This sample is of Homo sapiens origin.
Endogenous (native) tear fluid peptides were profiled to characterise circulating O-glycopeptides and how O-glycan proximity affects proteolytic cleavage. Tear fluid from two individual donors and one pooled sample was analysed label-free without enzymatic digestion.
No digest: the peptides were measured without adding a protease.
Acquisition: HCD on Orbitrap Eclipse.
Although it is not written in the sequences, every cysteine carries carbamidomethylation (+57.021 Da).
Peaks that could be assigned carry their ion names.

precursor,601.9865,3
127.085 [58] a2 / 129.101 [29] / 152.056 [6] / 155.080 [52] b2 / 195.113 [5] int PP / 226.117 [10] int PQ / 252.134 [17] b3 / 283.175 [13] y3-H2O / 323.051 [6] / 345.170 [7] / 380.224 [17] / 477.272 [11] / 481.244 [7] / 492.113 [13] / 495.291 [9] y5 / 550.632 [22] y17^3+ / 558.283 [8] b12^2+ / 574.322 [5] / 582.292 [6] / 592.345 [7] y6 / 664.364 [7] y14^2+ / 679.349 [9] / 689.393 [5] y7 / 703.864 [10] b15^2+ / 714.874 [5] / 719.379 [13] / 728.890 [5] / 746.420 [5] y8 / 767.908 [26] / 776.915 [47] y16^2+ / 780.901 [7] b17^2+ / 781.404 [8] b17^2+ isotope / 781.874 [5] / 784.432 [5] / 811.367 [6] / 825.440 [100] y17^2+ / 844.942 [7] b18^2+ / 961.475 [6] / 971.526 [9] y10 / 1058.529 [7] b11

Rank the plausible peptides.
GPPPQGGNKPQGPPPPGKP (99%)